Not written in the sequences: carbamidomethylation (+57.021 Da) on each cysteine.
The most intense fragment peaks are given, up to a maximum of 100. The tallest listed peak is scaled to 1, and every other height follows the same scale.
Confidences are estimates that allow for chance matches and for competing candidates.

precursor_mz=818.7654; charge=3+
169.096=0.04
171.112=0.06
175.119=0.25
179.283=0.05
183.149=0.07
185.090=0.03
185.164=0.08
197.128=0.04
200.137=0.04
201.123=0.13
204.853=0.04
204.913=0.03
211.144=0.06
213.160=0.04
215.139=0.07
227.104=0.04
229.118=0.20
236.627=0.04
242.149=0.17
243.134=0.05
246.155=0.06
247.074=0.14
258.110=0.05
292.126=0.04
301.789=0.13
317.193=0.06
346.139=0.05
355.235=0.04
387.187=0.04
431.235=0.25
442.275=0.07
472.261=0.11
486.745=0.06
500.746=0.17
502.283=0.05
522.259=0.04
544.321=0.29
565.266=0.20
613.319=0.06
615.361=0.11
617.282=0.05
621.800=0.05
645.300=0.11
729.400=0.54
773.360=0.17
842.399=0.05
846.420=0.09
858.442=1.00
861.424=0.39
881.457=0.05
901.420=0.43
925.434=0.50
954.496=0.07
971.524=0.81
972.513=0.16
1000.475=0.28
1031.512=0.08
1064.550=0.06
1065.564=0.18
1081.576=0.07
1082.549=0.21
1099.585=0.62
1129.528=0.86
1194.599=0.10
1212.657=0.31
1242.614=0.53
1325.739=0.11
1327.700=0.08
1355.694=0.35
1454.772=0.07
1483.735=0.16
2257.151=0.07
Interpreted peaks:
| m/z | ion |
|---|---|
| 175.119 | y1 |
| 201.123 | int(VE-CO) |
| 215.139 | int(EI-CO) |
| 229.118 | int(VE) |
| 242.149 | int(LQ) |
| 243.134 | int(EI) |
| 246.155 | y2 |
| 258.110 | int(EQ) |
| 317.193 | y3 |
| 355.235 | int(ILQ) |
| 387.187 | b6 2+ |
| 431.235 | y4 |
| 500.746 | b8 2+ |
| 544.321 | y5 |
| 565.266 | b9 2+ |
| 615.361 | y6 |
| 645.300 | b5 |
| 729.400 | y7 |
| 773.360 | b6 |
| 858.442 | y8 |
| 901.420 | b7 |
| 954.496 | y9-NH3 |
| 971.524 | y9 |
| 1000.475 | b8 |
| 1081.576 | y10-H2O |
| 1082.549 | y10-NH3 |
| 1099.585 | y10 |
| 1129.528 | b9 |
| 1212.657 | y11 |
| 1242.614 | b10 |
| 1325.739 | y12 |
| 1327.700 | a11 |
| 1355.694 | b11 |
| 1483.735 | b12 |
Assignment: VREMEQQVEILQLENALNAAR (99%)
PTMs: none | Theoretical neutral mass: 2453.2697 Da | Matched intensity: 73% | Bonds covered: 16 of 20 | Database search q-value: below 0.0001 | Protein: Cytoskeleton assembly control protein SLA2 (SMACR_05400, A0A8S8ZMF4) | Protein's organism: Sordaria macrospora

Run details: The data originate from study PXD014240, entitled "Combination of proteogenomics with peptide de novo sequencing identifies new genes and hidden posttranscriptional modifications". The sample was sourced from Sordaria macrospora. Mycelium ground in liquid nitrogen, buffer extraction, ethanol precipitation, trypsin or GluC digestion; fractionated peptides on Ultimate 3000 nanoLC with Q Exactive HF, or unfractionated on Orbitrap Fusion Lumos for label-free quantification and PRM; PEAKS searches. Experimental condition: strain: R19027 (wild type); genotype: wild type; genome: PRJNA391581; material: mycelium; time: 7 days; medium: BMM liquid medium; method: trypsin digestion, pH 8. The digest was prepared with trypsin.